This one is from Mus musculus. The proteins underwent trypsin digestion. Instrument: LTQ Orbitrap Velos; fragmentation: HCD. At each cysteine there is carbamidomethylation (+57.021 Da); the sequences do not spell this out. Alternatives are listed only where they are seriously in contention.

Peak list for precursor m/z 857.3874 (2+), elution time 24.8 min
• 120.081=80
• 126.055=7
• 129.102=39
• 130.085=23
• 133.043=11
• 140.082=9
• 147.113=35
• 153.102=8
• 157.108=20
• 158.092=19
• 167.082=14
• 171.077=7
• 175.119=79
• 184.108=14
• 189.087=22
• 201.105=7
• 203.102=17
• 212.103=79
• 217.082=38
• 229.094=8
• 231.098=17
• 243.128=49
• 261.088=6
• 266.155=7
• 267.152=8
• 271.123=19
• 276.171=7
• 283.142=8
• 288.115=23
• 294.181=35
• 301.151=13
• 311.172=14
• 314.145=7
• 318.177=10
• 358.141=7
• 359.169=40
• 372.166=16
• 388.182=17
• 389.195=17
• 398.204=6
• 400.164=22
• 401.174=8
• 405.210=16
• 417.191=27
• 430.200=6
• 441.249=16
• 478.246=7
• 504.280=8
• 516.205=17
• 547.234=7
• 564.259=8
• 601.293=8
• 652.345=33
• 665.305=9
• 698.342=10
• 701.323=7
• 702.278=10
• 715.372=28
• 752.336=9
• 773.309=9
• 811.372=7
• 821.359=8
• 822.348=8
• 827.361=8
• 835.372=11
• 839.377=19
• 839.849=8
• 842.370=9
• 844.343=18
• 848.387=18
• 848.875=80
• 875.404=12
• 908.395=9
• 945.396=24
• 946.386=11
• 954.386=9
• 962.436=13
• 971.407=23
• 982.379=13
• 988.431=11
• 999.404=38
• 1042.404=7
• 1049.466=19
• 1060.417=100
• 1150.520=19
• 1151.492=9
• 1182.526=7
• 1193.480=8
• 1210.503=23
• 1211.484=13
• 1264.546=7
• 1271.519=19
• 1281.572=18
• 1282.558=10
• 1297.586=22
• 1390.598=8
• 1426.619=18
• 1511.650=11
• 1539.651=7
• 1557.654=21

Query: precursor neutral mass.
It comes to 1712.760 Da, via (m/z − 1.00728) × 2.

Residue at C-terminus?
That is arginine (R).

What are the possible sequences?
RMEFTSSCPNVSE[+14.0157]R
Chance of being right: 0.90
Could also be: none found

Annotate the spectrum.
F immonium: 120.081
C(cam) immonium: 133.043
y1-H2O+: 157.108
y1-NH3+: 158.092
internal TS-H2O: 171.077
y1+: 175.119
internal PN-CO: 184.108
internal TS: 189.087
internal SE[+14.0157]-CO: 203.102
internal PN: 212.103
internal SE[+14.0157]: 231.098
internal ME: 261.088
b2-NH3+: 271.123
y2-NH3+: 301.151
internal PNV: 311.172
y2+: 318.177
y3-NH3+: 388.182
a3+: 389.195
internal PNVS: 398.204
b3-NH3+: 400.164
y3+: 405.210
b3+: 417.191
y4+: 504.280
b4-NH3+: 547.234
b4+: 564.259
y5-NH3+: 601.293
b5+: 665.305
y6-NH3+: 698.342
y6+: 715.372
b6+: 752.336
a7+: 811.372
b7-H2O+: 821.359
b7-NH3+: 822.348
b7+: 839.377
prec-H2O++: 848.387
prec-NH3++: 848.875
y7+: 875.404
y8-NH3+: 945.396
y8+: 962.436
a8+: 971.407
b8-NH3+: 982.379
b8+: 999.404
y9+: 1049.466
y10+: 1150.520
b10-NH3+: 1193.480
b10+: 1210.503
y11+: 1297.586
y12+: 1426.619
b13+: 1539.651
y13+: 1557.654